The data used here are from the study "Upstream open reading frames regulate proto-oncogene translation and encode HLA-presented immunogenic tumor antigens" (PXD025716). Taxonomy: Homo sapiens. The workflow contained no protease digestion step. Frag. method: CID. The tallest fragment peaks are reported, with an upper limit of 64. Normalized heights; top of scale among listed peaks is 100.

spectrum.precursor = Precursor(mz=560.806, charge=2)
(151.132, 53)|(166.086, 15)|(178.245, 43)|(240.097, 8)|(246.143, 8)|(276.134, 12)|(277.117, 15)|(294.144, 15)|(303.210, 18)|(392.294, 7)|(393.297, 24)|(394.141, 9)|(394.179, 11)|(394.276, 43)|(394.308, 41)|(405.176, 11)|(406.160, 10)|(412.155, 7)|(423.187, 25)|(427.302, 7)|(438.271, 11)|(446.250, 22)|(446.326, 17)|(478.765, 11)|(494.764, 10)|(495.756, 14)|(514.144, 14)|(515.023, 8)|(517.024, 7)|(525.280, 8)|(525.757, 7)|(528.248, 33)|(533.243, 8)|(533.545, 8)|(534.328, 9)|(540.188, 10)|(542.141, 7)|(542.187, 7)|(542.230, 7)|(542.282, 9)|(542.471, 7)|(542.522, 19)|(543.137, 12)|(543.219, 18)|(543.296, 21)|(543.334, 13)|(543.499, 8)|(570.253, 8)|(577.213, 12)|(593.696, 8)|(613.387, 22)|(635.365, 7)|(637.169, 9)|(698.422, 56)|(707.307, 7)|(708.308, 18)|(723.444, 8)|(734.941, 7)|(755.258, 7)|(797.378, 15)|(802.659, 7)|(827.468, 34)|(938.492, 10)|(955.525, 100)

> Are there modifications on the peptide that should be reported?
None.

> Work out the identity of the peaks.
{"y1": 166.086, "y2-18": 276.134, "y2-17": 277.117, "y2": 294.144, "y3-18": 405.176, "y3-17": 406.160, "y3": 423.187, "b4": 438.271, "b5-17": 534.328, "y4": 570.253, "b6": 698.422, "y6": 797.378, "b7": 827.468, "b8-17": 938.492, "b8": 955.525}

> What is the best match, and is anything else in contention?
LPINLFEQF - 0.99